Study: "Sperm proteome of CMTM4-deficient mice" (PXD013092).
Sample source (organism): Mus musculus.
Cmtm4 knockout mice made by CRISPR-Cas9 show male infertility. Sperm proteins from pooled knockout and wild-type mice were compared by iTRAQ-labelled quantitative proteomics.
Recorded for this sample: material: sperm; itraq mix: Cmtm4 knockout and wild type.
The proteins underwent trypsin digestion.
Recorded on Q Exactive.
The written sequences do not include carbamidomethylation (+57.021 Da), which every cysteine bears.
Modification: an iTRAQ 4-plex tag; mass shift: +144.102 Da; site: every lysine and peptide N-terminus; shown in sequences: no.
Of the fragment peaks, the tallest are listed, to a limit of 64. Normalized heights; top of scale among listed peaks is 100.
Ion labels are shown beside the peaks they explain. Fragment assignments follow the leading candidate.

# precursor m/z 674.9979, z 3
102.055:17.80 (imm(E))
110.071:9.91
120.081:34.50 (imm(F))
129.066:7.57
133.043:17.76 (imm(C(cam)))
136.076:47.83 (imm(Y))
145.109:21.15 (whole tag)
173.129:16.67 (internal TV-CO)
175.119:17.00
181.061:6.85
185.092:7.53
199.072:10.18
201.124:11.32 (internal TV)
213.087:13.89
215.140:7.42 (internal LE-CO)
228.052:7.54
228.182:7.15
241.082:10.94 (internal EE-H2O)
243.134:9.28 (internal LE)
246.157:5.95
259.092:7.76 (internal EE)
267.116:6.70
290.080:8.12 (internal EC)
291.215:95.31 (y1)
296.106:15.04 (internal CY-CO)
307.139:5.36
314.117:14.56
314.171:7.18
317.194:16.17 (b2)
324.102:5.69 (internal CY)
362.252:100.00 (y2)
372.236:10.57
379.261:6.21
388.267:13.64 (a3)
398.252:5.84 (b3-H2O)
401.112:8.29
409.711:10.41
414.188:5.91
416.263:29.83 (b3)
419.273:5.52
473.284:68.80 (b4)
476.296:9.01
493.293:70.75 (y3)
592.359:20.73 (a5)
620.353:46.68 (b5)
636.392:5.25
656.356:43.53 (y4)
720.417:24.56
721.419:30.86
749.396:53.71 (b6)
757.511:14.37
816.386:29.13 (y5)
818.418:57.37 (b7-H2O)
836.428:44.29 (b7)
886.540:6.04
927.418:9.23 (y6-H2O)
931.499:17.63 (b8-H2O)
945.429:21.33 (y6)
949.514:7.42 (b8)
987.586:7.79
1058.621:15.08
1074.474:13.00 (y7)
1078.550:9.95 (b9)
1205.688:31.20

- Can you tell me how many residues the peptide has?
  Peptide length = 15 residues.

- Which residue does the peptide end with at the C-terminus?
  Lysine, written K.

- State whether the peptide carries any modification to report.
  No modifications to list.

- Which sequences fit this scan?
  ATVGFESLEECYMAK
ID confidence: secure, 99%

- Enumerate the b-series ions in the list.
  b2, b3, b4, b5, b6, b7, b8 and b9.

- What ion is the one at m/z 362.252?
  m/z 362.252: y2, the last 2 residues (AK), charge 1+.